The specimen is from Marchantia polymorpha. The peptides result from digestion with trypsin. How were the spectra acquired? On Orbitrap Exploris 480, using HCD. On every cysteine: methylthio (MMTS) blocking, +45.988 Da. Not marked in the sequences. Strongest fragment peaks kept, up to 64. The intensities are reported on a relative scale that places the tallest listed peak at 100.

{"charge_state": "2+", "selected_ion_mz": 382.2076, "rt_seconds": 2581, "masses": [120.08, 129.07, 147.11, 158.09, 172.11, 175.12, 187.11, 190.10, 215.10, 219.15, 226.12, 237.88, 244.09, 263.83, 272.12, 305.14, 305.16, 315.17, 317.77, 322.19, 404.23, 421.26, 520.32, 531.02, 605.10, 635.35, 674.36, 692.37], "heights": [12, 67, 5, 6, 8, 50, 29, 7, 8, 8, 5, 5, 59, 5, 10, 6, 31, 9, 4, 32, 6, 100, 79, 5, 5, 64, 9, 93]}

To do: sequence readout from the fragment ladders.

With m/z 382.2076 and charge 2+, the precursor has a neutral mass of 762.401 Da.

y series | from C-terminus | start H2O + H+ (19.018):
y1 175.12: +156.10 = R
y2 322.19: +147.07 = F
y3 421.26: +99.07 = V
y4 520.32: +99.06 = V
y5 635.35: +115.03 = D
y6 692.37: +57.02 = G
Gap between the last y ion and the whole peptide (MH+): 71.04 = A

The b ions, taken from the N-terminus, build up from a proton (1.007):
b 129.07: +128.06 = a gap, perhaps Q, or A + G
b 244.09: +115.02 = D

Peptide matched to the spectrum: AGDVVFR, computed mass 762.402 Da.

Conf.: very strong
Peak labels: {"175.12": "y1+", "322.19": "y2+", "421.26": "y3+", "520.32": "y4+", "635.35": "y5+", "692.37": "y6+", "129.07": "b2+", "244.09": "b3+", "158.09": "y1-NH3+", "305.16": "y2-NH3+", "404.23": "y3-NH3+", "674.36": "y6-H2O+", "187.11": "int DV-CO", "215.10": "int DV", "272.12": "int GDV", "120.08": "imm F"}